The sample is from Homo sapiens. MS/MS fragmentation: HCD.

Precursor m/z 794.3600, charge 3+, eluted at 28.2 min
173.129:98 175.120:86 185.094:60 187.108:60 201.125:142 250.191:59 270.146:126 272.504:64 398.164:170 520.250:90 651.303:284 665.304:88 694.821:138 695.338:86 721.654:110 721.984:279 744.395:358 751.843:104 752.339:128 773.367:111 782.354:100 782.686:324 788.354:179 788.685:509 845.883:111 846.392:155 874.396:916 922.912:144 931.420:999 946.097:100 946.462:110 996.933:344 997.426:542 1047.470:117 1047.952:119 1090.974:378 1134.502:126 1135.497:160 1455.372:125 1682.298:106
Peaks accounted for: a2+ at 173.129 | y1+ at 175.120 | int SP at 185.094 | b2+ at 201.125 | b3-H2O+ at 270.146 | b5+ at 520.250 | y12++ at 651.303 | y13++ at 694.821 | y14++ at 751.843 | y14++ isotope at 752.339 | prec-H2O+++ at 788.354 | prec-NH3+++ at 788.685 | y16++ at 845.883 | y17++ at 874.396 | y18-NH3++ at 922.912 | y18++ at 931.420 | y8+ at 946.462 | y19++ at 996.933 | y19++ isotope at 997.426 | y20++ at 1047.470 | y21++ at 1090.974 | y22++ at 1134.502
ID: ISSTMNGTSNSPSGNHQSSFANR
Match probability: 0.99
Modified residues: none
Molecular formula: C94H149N33O38S
Bond coverage: 12 of 22
Protein: Polycomb complex protein BMI-1 (BMI1, P35226)
Position in protein: 289-311
Taxon: Homo sapiens
Precursor neutral mass: 2380.058 Da
Order not fixed by the main ion series: T8-S9, P12-N15, H16-N22